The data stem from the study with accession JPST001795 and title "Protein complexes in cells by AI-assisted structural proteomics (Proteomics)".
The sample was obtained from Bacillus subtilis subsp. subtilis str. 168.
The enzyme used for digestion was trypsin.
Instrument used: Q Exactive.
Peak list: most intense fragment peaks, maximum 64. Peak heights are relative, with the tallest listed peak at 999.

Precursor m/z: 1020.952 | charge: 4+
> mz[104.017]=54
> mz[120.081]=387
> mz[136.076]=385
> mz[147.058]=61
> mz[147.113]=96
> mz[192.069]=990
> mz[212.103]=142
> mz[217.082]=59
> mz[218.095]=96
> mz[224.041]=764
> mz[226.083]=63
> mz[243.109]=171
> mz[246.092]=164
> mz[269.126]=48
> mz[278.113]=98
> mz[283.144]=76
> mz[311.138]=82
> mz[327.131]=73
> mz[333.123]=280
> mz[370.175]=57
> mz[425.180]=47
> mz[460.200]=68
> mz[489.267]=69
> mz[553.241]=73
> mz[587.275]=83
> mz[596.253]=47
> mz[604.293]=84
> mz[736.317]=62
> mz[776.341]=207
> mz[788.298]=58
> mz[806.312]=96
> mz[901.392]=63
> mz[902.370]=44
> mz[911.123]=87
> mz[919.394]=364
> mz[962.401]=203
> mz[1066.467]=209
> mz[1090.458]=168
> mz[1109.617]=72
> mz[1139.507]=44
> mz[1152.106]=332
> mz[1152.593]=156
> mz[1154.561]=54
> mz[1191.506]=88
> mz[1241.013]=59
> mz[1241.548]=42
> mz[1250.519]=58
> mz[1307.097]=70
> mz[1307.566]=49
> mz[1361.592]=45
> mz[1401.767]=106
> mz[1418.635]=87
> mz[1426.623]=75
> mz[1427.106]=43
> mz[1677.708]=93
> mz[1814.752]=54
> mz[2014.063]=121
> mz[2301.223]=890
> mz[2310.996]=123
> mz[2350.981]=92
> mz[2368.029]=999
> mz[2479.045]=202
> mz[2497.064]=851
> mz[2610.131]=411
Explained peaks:
147.113 → y1+
489.267 → y4+
604.293 → y5+
776.341 → y7+
962.401 → y9+
1090.458 → y11+
1191.506 → y12+
596.253 → y12++
1418.635 → y14+
1677.708 → y17+
1814.752 → y18+
2310.996 → y24+
2368.029 → y25+
2497.064 → y26+
2610.131 → y27+
1426.623 → y29++
246.092 → b2+
333.123 → b3+
806.312 → b7+
919.394 → b8+
1066.467 → b9+
587.275 → y5-NH3+
2350.981 → y25-NH3+
2479.045 → y26-H2O+
788.298 → b7-H2O+
901.392 → b8-H2O+
902.370 → b8-NH3+
147.058 → a1+
218.095 → a2+
212.103 → int PN
243.109 → int NQ
278.113 → int YN
283.144 → int FY-CO
311.138 → int FY
327.131 → int PND
425.180 → int FYN
553.241 → int FYNQ
120.081 → immonium F
136.076 → immonium Y
First choice: C[+71.0371]ASPNDFIFYNQLEGGN[-17.0265]GSVVHSGDNLTGAGEGDDENVK
Estimated probability: 30%
Observed mass: 4079.779 Da